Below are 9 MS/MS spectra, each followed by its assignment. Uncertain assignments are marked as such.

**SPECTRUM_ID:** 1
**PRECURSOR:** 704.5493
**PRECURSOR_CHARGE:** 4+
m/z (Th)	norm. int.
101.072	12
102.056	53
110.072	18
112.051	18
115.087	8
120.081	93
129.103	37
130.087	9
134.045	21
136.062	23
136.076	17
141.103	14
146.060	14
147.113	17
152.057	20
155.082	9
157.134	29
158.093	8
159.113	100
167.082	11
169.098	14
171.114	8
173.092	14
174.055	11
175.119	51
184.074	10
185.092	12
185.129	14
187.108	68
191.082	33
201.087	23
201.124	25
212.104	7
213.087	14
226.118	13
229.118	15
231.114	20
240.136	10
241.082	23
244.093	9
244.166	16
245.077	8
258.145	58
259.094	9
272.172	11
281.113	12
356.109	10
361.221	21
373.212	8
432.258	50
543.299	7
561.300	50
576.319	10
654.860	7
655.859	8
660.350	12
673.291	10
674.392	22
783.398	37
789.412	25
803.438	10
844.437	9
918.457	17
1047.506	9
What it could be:
#1 SVAIGANKGDS[Phospho]DDEEEAEEDLEASVR	0.90
Peak identities: imm E at 102.056 | y1-NH3 at 158.093 | a2 at 159.113 | b2-H2O at 169.098 | y1 at 175.119 | b2 at 187.108 | b3-H2O at 240.136 | b3 at 258.145 | y3 at 361.221 | y4 at 432.258 | y5 at 561.300 | y6 at 674.392 | y7 at 789.412 | y8 at 918.457 | y9 at 1047.506

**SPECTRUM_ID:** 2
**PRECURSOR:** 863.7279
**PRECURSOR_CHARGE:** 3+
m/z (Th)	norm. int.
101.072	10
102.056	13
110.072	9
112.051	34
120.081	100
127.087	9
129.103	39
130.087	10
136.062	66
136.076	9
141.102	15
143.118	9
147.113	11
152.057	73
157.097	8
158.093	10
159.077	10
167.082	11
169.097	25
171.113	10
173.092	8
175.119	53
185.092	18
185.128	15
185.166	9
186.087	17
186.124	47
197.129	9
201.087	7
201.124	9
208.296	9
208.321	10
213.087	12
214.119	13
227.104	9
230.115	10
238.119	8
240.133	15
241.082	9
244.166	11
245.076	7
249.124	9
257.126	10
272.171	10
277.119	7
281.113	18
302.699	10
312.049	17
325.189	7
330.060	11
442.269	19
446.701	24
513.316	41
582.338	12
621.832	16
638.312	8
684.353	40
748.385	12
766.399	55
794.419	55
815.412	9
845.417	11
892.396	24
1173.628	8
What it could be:
#1 LAASPSPAAVDSGDEDTLPDS[Phospho]PAAVR	0.60
Peak identities: imm E at 102.056 | y1-NH3 at 158.093 | y1 at 175.119 | b2 at 185.128 | internal AAS at 230.115 | internal PAA at 240.133 | b4-H2O at 325.189 | y8++ at 446.701 | y5 at 513.316 | y6-H3PO4 at 582.338 | y8-H3PO4 at 794.419 | y8 at 892.396

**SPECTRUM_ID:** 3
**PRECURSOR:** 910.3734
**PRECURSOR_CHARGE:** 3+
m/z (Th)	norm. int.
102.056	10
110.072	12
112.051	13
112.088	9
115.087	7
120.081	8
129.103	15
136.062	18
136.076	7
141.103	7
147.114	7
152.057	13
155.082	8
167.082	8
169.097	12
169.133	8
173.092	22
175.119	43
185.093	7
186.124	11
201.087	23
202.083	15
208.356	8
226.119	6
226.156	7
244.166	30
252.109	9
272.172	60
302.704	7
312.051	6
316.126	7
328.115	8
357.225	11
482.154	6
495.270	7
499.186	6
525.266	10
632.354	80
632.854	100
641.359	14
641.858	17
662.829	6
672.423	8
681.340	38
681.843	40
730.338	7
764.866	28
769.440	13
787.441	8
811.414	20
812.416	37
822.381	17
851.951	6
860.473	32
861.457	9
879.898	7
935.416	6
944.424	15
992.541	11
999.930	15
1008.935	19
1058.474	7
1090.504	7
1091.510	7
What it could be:
#1 AESNNVEEDDAS[Phospho]LEEDDDVELRR	0.90
Peak identities: imm E at 102.056 | imm R-NH3 at 112.088 | a2 at 173.092 | y1 at 175.119 | b2 at 201.087 | internal SNN at 316.126 | b5-NH3 at 499.186 | y5 at 672.423 | y13-H3PO4++ at 764.866 | y6-H2O at 769.440 | y6 at 787.441 | y14-H3PO4++ at 822.381 | y15-H3PO4++ at 879.898 | y16-H3PO4++ at 944.424 | y17-H3PO4++ at 1008.935 | y18-H3PO4++ at 1058.474

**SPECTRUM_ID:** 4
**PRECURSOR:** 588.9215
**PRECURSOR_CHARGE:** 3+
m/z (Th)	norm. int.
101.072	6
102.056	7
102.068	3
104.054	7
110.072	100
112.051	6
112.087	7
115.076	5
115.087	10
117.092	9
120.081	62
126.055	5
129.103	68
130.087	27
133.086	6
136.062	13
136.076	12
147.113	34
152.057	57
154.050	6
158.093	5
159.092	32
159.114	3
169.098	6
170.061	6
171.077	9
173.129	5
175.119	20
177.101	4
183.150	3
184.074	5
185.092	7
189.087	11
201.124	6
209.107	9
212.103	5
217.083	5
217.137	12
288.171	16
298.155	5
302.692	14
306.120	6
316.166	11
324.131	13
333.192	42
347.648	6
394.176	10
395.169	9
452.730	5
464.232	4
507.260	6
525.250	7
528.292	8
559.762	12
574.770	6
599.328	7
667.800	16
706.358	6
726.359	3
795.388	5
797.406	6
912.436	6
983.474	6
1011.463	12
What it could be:
#1 SES[Phospho]HDRVFAHADWK	0.70
#2 S[Phospho]ESHDRVFAHADWK	0.20
Peak identities (best match): imm E at 102.056 | imm H at 110.072 | imm R-NH3 at 112.087 | imm F at 120.081 | y1-H2O at 129.103 | y1-NH3 at 130.087 | y1 at 147.113 | imm W at 159.092 | a2 at 189.087 | b2 at 217.083 | y2-NH3 at 316.166 | internal HAD at 324.131 | y2 at 333.192 | b6-H3PO4++ at 347.648 | internal AHAD at 395.169 | b10-H3PO4++ at 574.770 | b12-H3PO4++ at 667.800 | b9-H3PO4 at 1011.463

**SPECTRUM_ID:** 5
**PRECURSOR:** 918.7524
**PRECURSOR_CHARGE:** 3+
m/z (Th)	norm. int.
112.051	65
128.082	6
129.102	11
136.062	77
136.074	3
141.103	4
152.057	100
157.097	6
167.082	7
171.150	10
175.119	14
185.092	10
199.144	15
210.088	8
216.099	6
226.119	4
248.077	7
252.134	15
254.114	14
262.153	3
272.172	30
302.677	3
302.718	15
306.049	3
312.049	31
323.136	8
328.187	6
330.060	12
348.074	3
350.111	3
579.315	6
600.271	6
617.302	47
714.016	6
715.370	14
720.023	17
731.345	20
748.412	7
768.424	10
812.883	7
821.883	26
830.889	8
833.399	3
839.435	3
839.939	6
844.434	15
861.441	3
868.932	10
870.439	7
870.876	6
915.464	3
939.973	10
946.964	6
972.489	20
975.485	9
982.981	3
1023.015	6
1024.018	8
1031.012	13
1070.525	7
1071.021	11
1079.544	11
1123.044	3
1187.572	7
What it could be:
#1 VVEPAT[Phospho]PSSDAGSSTTSQGALNPGNSSR	0.30
#2 VVEPATPSSDAGSSTT[Phospho]SQGALNPGNSSR	0.15
#3 VVEPATPSSDAGSS[Phospho]TTSQGALNPGNSSR	0.10
#4 VVEPATPSSDAGSST[Phospho]TSQGALNPGNSSR	0.10
Peak identities (best match): a2 at 171.150 | y1 at 175.119 | b2 at 199.144 | internal AGS at 216.099 | y2 at 262.153 | b3 at 328.187 | internal PAT[Phospho] at 350.111 | b6-H3PO4 at 579.315 | y6-NH3 at 600.271 | y6 at 617.302 | y7 at 731.345 | y8 at 844.434 | y9 at 915.464 | y10 at 972.489 | y12 at 1187.572

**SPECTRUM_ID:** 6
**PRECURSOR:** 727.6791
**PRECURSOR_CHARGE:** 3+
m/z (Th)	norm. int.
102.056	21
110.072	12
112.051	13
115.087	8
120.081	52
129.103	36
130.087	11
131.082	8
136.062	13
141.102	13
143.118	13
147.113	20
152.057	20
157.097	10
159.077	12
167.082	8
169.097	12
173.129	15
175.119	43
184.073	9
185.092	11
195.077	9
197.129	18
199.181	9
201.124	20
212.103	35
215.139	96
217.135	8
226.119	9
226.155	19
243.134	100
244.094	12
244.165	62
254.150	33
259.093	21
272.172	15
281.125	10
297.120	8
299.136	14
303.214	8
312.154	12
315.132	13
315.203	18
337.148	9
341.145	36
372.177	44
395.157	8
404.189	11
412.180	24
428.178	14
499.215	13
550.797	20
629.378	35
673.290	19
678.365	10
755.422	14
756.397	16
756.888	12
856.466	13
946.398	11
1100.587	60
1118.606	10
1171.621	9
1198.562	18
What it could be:
#1 LEEISPNEAPFTGS[Phospho]PTQKR	0.95
Peak identities: imm E at 102.056 | imm F at 120.081 | internal TG-CO at 131.082 | internal AP-CO at 141.102 | internal SP-CO at 157.097 | internal TG at 159.077 | internal SP-H2O at 167.082 | internal AP at 169.097 | internal IS-CO at 173.129 | y1 at 175.119 | internal SP at 185.092 | internal IS at 201.124 | internal PN at 212.103 | a2 at 215.139 | b2 at 243.134 | internal NE at 244.094 | internal EE at 259.093 | internal SPN-H2O at 281.125 | internal NEA-H2O at 297.120 | internal SPN at 299.136 | y2 at 303.214 | internal NEA at 315.132 | internal PNE at 341.145 | b3 at 372.177 | internal PNEA at 412.180 | internal SPNE at 428.178 | y10-H3PO4++ at 550.797 | y5 at 629.378 | y7-H3PO4 at 755.422 | y8-H3PO4 at 856.466 | y10-H3PO4 at 1100.587 | y11-H3PO4 at 1171.621 | y10 at 1198.562

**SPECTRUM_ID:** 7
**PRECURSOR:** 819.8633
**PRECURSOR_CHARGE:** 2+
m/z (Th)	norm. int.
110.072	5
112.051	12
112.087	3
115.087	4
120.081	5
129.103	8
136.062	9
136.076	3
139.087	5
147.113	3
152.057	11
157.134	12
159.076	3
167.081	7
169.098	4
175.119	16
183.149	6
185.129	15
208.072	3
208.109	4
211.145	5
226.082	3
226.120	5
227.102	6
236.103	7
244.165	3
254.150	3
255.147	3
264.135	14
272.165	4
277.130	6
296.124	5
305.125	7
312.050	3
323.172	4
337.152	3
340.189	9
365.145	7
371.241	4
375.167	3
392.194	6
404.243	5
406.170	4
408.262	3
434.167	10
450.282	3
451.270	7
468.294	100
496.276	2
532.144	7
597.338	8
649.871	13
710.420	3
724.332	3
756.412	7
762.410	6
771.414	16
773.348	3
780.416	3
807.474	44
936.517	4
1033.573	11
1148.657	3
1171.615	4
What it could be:
#1 LASS[Phospho]S[Phospho]PEPLEPPVR	0.60
#2 LAS[Phospho]SS[Phospho]PEPLEPPVR	0.25
#3 LAS[Phospho]S[Phospho]SPEPLEPPVR	0.15
Peak identities (best match): imm R-NH3 at 112.087 | a2 at 157.134 | internal AS at 159.076 | y1 at 175.119 | internal PL-CO at 183.149 | b2 at 185.129 | internal PL at 211.145 | internal PE at 227.102 | a3 at 244.165 | b3-H2O at 254.150 | b3 at 272.165 | internal EPL at 340.189 | y3 at 371.241 | y7++ at 404.243 | y4-H2O at 450.282 | y4-NH3 at 451.270 | y4 at 468.294 | y5 at 597.338 | y6 at 710.420 | y7 at 807.474 | y8 at 936.517 | y9 at 1033.573

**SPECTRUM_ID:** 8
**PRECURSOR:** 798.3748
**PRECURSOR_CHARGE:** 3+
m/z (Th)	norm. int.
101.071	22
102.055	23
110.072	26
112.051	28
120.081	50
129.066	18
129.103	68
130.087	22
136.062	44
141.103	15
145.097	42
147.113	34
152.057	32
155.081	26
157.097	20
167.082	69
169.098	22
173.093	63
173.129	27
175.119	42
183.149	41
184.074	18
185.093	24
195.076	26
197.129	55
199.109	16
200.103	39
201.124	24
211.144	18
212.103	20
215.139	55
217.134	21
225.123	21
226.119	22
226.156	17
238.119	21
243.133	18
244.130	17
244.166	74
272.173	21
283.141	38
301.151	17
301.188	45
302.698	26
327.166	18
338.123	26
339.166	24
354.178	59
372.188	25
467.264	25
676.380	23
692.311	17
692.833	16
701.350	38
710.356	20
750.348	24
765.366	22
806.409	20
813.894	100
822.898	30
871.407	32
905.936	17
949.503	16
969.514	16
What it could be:
#1 TAAGALPSPPAES[Phospho]GSEVDRFEPK	0.45
#2 TAAGALPSPPAESGS[Phospho]EVDRFEPK	0.40
Peak identities (best match): imm E at 102.055 | imm F at 120.081 | y1-H2O at 129.103 | y1-NH3 at 130.087 | a2 at 145.097 | y1 at 147.113 | b2-H2O at 155.081 | b2 at 173.093 | internal AAG at 200.103 | b3-H2O at 226.119 | y2-H2O at 226.156 | b3 at 244.130 | y2 at 244.166 | b4-H2O at 283.141 | b4 at 301.151 | b5-H2O at 354.178 | b5 at 372.188 | b6-H2O at 467.264 | y5 at 676.380 | y14-H3PO4++ at 765.366 | y15-H3PO4++ at 813.894 | y17-H3PO4++ at 905.936

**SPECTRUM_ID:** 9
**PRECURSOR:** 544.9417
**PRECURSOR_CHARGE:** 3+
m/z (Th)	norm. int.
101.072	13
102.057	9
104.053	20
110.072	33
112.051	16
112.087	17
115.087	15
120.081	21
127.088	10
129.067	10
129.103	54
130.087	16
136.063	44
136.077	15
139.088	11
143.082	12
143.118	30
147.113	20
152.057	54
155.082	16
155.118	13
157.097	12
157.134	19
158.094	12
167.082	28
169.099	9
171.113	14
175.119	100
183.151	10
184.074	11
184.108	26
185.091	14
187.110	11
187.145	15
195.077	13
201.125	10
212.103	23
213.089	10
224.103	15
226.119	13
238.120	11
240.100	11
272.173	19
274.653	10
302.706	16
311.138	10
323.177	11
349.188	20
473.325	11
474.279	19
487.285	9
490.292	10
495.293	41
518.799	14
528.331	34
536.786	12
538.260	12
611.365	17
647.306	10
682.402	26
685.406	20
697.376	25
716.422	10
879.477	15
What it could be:
#1 QEAVAGPSLAT[Phospho]PQKR	0.90
Peak identities: a1 at 101.072 | imm R-NH3 at 112.087 | y1-NH3 at 158.094 | y1 at 175.119 | internal AGP at 226.119 | b2-H2O at 240.100 | b3-H2O at 311.138 | y9-H3PO4++ at 490.292 | y10-H3PO4++ at 518.799 | y4 at 528.331 | b6-H2O at 538.260 | y5-H3PO4 at 611.365 | y6-H3PO4 at 682.402

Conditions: Taxonomy: Neurospora crassa. The proteins underwent trypsin digestion. Data were collected on Q Exactive.